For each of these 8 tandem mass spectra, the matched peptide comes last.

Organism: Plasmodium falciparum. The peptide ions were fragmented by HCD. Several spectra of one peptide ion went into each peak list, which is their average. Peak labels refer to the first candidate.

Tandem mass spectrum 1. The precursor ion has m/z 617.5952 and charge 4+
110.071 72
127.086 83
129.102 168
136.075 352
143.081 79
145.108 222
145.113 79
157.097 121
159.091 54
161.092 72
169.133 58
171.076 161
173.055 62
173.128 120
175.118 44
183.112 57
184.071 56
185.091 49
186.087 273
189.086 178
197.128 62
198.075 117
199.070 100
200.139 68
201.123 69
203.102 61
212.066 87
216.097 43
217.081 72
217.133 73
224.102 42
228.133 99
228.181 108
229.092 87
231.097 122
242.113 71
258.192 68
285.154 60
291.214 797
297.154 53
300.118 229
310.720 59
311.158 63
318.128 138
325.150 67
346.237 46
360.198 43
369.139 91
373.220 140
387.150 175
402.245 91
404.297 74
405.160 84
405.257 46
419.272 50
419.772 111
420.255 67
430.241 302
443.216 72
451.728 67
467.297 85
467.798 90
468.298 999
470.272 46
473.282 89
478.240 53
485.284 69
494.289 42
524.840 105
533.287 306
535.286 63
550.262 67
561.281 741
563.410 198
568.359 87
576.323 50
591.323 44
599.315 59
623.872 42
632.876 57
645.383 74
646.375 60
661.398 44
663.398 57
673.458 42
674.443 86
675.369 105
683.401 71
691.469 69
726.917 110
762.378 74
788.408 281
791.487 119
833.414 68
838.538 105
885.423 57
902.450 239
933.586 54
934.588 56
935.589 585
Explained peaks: y1+ +K[iTRAQ4plex] at 291.214; y2+ +K[iTRAQ4plex] at 563.410; y3+ +Q at 691.469; y3++ at 346.237; y4+ +F at 838.538; y4++ at 419.772; y5+ +P at 935.589; y5++ at 468.298; y6++ +L at 524.840; y7++ +S at 568.359; y8++ +E at 632.876; y9++ +T at 683.401; y10++ +S at 726.917; b1+ +[iTRAQ4plex]-I at 258.192; b2+ +D at 373.220; b3+ +G at 430.241; b4+ +M at 561.281; b6+ +LN at 788.408; b7+ +N at 902.450; y3-H2O+ at 673.458; y3-NH3+ at 674.443; y8-H2O++ at 623.872; b7-NH3+ at 885.423; a3+ at 402.245; a4+ at 533.287; internal ST-CO at 161.092; internal ST-H2O at 171.076; internal DG at 173.055; internal IS-CO at 173.128; internal IS-H2O at 183.112; internal ST at 189.086; internal ES-H2O at 199.070; internal LN-CO at 200.139; internal IS at 201.123; internal TE-CO at 203.102; internal ES at 217.081; internal LN at 228.133; internal NN at 229.092; internal TE at 231.097; internal STE-H2O at 300.118; internal STE at 318.128; internal STES at 405.160; internal PFQK[iTRAQ4plex] at 645.383; cleaved tag at 145.108
Best candidate: [iTRAQ4plex]-IDGMLNNISTESLPFQK[iTRAQ4plex]K[iTRAQ4plex]
Estimated confidence: 0.99
Bond coverage: 16 of 17

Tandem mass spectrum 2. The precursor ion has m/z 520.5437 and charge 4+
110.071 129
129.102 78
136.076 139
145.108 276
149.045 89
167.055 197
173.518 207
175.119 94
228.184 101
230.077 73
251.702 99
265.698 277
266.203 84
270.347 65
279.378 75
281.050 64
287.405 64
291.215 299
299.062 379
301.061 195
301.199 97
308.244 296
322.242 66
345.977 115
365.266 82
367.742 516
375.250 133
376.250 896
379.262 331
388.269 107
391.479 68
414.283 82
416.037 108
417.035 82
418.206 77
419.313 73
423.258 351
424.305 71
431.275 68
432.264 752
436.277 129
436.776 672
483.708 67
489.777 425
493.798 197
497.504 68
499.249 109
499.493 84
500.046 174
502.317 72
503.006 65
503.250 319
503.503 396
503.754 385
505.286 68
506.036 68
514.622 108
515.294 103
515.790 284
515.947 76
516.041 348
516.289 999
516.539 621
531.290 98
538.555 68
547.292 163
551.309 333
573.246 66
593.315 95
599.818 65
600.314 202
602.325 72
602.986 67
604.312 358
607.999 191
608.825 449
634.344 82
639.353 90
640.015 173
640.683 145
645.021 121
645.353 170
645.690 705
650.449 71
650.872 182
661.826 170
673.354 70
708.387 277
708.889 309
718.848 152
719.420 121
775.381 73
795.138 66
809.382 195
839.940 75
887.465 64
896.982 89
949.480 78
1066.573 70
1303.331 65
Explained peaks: y1+ +K[iTRAQ4plex] at 291.215; y4++ +GNK[iTRAQ4plex] at 367.742; y5++ +E at 432.264; y6++ +D at 489.777; y7++ +D at 547.292; y8++ +N at 604.312; y9++ +D at 661.826; y10++ +N at 718.848; y12+++ +K[iTRAQ4plex]L at 607.999; b2++ +[iTRAQ4plex]-IK[iTRAQ4plex] at 265.698; b3++ +L at 322.242; b4++ +N at 379.262; b5++ +D at 436.776; b6++ +N at 493.798; b7++ +D at 551.309; b8++ +D at 608.825; y5-H2O++ at 423.258; b8-H2O++ at 599.818; b8-NH3++ at 600.314; p-H2O++++ at 516.041; p-NH3++++ at 516.289; cleaved tag at 145.108; b2++ isotope at 266.203; p-NH3++++ isotope at 516.539
Best candidate: [iTRAQ4plex]-IK[iTRAQ4plex]LNDNDDEGNK[iTRAQ4plex]K[iTRAQ4plex]
Estimated confidence: 0.99
Bond coverage: 10 of 12

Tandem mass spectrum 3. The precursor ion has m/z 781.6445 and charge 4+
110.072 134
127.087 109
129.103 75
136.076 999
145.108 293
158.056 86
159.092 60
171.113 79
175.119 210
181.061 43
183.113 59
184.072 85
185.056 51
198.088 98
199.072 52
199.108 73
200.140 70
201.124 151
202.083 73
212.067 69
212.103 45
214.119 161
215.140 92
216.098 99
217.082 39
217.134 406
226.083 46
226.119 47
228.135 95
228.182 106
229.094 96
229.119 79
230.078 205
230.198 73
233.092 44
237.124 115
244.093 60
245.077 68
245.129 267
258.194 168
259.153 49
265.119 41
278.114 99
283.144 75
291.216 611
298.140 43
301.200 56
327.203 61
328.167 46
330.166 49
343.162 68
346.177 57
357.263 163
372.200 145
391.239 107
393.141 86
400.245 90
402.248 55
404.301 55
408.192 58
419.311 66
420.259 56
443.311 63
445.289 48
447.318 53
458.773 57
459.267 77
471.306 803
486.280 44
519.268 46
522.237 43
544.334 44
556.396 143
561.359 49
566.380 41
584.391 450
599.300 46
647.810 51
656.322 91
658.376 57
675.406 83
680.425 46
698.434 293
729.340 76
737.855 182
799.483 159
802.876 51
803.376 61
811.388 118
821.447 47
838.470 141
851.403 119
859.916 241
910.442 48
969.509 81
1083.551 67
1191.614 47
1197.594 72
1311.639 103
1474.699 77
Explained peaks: y1+ +R at 175.119; y2+ +K[iTRAQ4plex] at 447.318; y3+ +N at 561.359; y4+ +N at 675.406; y5+ +Y at 838.470; y6+ +M at 969.509; y7+ +N at 1083.551; y8+ +N at 1197.594; y8++ at 599.300; y9+ +N at 1311.639; y9++ at 656.322; y10+ +Y at 1474.699; y10++ at 737.855; y11++ +F at 811.388; y12++ +P at 859.916; y13++ +T at 910.442; b1+ +[iTRAQ4plex]-I at 258.194; b2+ +V at 357.263; b3+ +N at 471.306; b4+ +I at 584.391; b5+ +N at 698.434; b6+ +T at 799.483; b9+ +YND at 1191.614; y3-NH3+ at 544.334; y4-NH3+ at 658.376; y5-NH3+ at 821.447; y9-NH3++ at 647.810; y10-NH3++ at 729.340; y11-NH3++ at 802.876; y12-NH3++ at 851.403; b4-H2O+ at 566.380; b5-H2O+ at 680.425; a1+ at 230.198; a3+ at 443.311; a4+ at 556.396; internal TP-CO at 171.113; internal NT-H2O at 198.088; internal TP at 199.108; internal NI-CO at 200.140; internal DI-CO at 201.124; internal ND-CO at 202.083; internal VN at 214.119; internal IT at 215.140; internal NT at 216.098; internal PF-CO at 217.134; internal NI at 228.135; internal NN at 229.094; internal DI at 229.119; internal ND at 230.078; internal TY-CO at 237.124; internal PF at 245.129; internal TY at 265.119; internal YN at 278.114; internal VNI at 327.203; internal TPF-H2O at 328.167; internal DIT at 330.166; internal NDI at 343.162; internal TPF at 346.177; internal YND at 393.141; internal PFY at 408.192; internal ITPF at 459.267; internal PFYN at 522.237; imm Y at 136.076; cleaved tag at 145.108; y11-NH3++ isotope at 803.376
Best candidate: [iTRAQ4plex]-IVNINTYNDITPFYNNNMYNNK[iTRAQ4plex]R
Estimated confidence: 0.99
Bond coverage: 20 of 22

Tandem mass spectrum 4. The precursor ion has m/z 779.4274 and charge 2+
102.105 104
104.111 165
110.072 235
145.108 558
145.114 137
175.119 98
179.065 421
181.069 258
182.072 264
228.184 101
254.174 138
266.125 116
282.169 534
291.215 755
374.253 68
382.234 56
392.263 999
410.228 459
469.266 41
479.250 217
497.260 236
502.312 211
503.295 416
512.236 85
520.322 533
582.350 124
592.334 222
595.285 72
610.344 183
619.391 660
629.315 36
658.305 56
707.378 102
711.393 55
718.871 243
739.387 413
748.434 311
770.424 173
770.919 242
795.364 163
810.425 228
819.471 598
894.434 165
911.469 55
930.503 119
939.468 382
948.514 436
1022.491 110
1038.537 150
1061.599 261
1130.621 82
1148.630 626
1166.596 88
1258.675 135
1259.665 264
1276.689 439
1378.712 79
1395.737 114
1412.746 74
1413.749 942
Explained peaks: y1+ +K[iTRAQ4plex] at 291.215; y2+ +T at 392.263; y3+ +Q at 520.322; y4+ +V at 619.391; y5+ +E at 748.434; y6+ +A at 819.471; y7+ +E at 948.514; y8+ +L at 1061.599; y9+ +S at 1148.630; y10+ +Q at 1276.689; b1+ +[iTRAQ4plex]-H at 282.169; b2+ +Q at 410.228; b3+ +S at 497.260; b4+ +L at 610.344; b5+ +E at 739.387; b6+ +A at 810.425; b7+ +E at 939.468; b8+ +V at 1038.537; b9+ +Q at 1166.596; y2-H2O+ at 374.253; y3-H2O+ at 502.312; y3-NH3+ at 503.295; y7-H2O+ at 930.503; y9-H2O+ at 1130.621; y10-H2O+ at 1258.675; y10-NH3+ at 1259.665; b3-H2O+ at 479.250; b4-H2O+ at 592.334; a1+ at 254.174; a2+ at 382.234; a3+ at 469.266; a4+ at 582.350; a5+ at 711.393; a7+ at 911.469; p-H2O++ at 770.424; p-NH3++ at 770.919; imm H at 110.072; cleaved tag at 145.108
Best candidate: [iTRAQ4plex]-HQSLEAEVQTK[iTRAQ4plex]
Estimated confidence: 0.99
Bond coverage: 10 of 10

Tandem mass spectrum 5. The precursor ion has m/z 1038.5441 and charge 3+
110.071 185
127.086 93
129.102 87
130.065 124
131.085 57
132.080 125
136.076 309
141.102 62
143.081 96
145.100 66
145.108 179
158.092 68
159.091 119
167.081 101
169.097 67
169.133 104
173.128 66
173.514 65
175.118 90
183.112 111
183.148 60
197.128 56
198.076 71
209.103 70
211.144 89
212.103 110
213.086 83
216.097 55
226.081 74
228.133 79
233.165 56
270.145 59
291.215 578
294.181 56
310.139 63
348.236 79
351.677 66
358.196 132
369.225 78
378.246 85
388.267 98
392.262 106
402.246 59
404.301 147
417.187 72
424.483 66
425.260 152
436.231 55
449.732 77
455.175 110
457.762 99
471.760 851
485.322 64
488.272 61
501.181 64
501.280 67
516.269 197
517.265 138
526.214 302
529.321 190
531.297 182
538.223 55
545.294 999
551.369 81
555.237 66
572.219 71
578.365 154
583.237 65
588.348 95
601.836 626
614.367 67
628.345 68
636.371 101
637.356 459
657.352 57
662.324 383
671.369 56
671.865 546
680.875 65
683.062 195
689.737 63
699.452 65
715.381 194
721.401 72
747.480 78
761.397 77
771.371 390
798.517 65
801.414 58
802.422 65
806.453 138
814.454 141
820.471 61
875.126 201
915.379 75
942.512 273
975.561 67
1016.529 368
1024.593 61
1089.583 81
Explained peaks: y1+ +R at 175.118; y3+ +HL at 425.260; y8+ at 1016.529; y13++ at 771.371; b3+ +[iTRAQ4plex]-LRD at 529.321; b5+ +AD at 715.381; b5++ at 358.196; b6+ +V at 814.454; b7+ +Q at 942.512; b7++ at 471.760; b8+ +F at 1089.583; b8++ at 545.294; b9++ +L at 601.836; b10++ +A at 637.356; b11++ +S at 680.875; y1-NH3+ at 158.092; b10-H2O++ at 628.345; b11-H2O++ at 671.865; b12-H2O++ at 721.401; internal PA-CO at 141.102; internal PA at 169.097; internal LP-CO at 183.148; internal LP at 211.144; internal PD at 213.086; internal VQ at 228.133; internal PPD at 310.139; internal PPDTD at 526.214; imm H at 110.071; cleaved tag at 145.108
Best candidate: [iTRAQ4plex]-LRDADVQFLASVLPPDTDPAFFEHLR
Estimated confidence: 0.90
Bond coverage: 12 of 25

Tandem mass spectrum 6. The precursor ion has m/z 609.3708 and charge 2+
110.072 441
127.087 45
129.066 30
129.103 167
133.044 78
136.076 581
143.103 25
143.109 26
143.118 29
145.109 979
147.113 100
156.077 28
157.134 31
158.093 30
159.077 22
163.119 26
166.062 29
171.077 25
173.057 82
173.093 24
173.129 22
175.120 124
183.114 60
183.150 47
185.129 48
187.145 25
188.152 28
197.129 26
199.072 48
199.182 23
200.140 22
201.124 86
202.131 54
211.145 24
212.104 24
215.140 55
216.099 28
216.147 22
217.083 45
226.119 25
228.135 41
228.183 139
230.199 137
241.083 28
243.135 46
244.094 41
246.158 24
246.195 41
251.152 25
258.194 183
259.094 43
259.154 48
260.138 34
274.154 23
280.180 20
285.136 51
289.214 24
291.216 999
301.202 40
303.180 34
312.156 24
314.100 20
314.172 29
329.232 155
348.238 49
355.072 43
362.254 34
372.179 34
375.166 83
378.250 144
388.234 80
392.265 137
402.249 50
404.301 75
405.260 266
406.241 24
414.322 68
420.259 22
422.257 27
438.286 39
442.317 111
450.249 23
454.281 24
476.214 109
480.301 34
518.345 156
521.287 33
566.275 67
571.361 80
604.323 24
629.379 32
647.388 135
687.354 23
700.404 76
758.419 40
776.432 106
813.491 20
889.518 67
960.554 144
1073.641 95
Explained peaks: y1+ +K[iTRAQ4plex] at 291.216; y2+ +N at 405.260; y3+ +L at 518.345; y4+ +E at 647.388; y5+ +E at 776.432; y6+ +L at 889.518; y7+ +A at 960.554; b1+ +[iTRAQ4plex]-I at 258.194; b2+ +A at 329.232; b3+ +L at 442.317; b4+ +E at 571.361; b5+ +E at 700.404; b6+ +L at 813.491; y2-NH3+ at 388.234; y4-H2O+ at 629.379; y5-H2O+ at 758.419; a1+ at 230.199; a3+ at 414.322; internal ALE at 314.172; internal LEE at 372.179; cleaved tag at 145.109
Best candidate: [iTRAQ4plex]-IALEELNK[iTRAQ4plex]
Estimated confidence: 0.99
Bond coverage: 7 of 7

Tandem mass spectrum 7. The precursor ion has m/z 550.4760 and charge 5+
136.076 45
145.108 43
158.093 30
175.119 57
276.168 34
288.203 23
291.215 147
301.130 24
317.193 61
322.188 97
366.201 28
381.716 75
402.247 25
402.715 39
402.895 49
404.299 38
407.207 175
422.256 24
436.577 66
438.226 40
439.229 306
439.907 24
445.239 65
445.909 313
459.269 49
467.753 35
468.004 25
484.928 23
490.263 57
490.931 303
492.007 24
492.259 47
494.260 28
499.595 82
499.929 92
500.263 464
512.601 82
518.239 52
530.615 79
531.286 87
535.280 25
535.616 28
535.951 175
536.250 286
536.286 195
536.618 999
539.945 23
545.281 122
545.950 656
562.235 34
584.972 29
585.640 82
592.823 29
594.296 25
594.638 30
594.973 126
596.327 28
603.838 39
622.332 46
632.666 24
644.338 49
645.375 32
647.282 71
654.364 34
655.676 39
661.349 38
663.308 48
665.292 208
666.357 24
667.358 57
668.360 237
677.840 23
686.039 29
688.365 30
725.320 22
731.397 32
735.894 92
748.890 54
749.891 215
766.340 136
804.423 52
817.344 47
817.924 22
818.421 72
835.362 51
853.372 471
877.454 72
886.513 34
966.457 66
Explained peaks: y1+ +R at 175.119; y2+ +T at 276.168; y3+ +M at 407.207; y4+ +E at 536.250; y5+ +E at 665.292; y6+ +T at 766.340; y7+ +S at 853.372; y8+ +I at 966.457; b3++ +[iTRAQ4plex]-K[iTRAQ4plex]SE at 317.193; b4++ +E at 381.716; b5+ +D at 877.454; b5++ at 439.229; b7++ +GK[iTRAQ4plex] at 603.838; b7+++ at 402.895; b8++ +E at 668.360; b8+++ at 445.909; b9++ +Y at 749.891; b9+++ at 500.263; b10++ +H at 818.421; b10+++ at 545.950; b11+++ +F at 594.973; b12+++ +I at 632.666; y1-NH3+ at 158.093; y4-H2O+ at 518.239; y5-H2O+ at 647.282; y7-H2O+ at 835.362; internal YH at 301.130; internal K[iTRAQ4plex]E at 402.247; internal GK[iTRAQ4plex]E at 459.269; internal GK[iTRAQ4plex]EY at 622.332; imm Y at 136.076; cleaved tag at 145.108
Best candidate: [iTRAQ4plex]-K[iTRAQ4plex]SEEDGK[iTRAQ4plex]EYHFISTEEMTR
Estimated confidence: 0.99
Bond coverage: 15 of 18

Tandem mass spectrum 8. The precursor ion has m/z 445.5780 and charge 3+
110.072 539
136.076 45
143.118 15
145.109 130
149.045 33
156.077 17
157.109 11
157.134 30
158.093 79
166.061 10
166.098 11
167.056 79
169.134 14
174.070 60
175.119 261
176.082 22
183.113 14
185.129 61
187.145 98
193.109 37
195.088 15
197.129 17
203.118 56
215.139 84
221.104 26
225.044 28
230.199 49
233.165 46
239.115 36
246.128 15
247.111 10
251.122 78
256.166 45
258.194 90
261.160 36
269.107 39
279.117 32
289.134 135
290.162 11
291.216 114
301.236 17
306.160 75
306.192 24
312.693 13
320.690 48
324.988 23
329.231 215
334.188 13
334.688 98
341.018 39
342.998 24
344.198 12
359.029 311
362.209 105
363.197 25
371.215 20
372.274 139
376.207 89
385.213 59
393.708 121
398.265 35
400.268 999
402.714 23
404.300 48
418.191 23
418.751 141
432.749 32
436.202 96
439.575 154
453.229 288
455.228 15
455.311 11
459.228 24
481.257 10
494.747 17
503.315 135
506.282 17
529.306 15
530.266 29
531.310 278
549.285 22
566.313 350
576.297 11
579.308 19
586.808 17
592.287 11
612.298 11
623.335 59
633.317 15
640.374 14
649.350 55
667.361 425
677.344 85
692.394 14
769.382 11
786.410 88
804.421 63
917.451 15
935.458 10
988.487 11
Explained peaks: y1+ +R at 175.119; y2+ +M at 306.160; y3+ +F at 453.229; y4+ +L at 566.313; y5+ +T at 667.361; y5++ at 334.188; y6+ +H at 804.421; y6++ at 402.714; y7+ +M at 935.458; b1+ +[iTRAQ4plex]-L at 258.194; b2+ +A at 329.231; b3+ +A at 400.268; b4+ +M at 531.310; b5++ +H at 334.688; b6++ +T at 385.213; y1-H2O+ at 157.109; y1-NH3+ at 158.093; y2-NH3+ at 289.134; y3-NH3+ at 436.202; y4-NH3+ at 549.285; y5-H2O+ at 649.350; y6-H2O+ at 786.410; y6-H2O++ at 393.708; y7-H2O+ at 917.451; y7-H2O++ at 459.228; y8-H2O+ at 988.487; y8-H2O++ at 494.747; y9-H2O++ at 530.266; b6-H2O++ at 376.207; b7-H2O++ at 432.749; b8-H2O++ at 506.282; a1+ at 230.199; a2+ at 301.236; a3+ at 372.274; a4+ at 503.315; p-H2O+++ at 439.575; internal TL-CO at 187.145; internal TL-H2O at 197.129; internal TL at 215.139; internal HT-H2O at 221.104; internal LF-CO at 233.165; internal HT at 239.115; internal FM-CO at 251.122; internal LF at 261.160; internal MH at 269.107; internal FM at 279.117; internal TLF-H2O at 344.198; internal TLF at 362.209; imm H at 110.072; cleaved tag at 145.109
Best candidate: [iTRAQ4plex]-LAAMHTLFMR
Estimated confidence: 0.99
Bond coverage: 9 of 9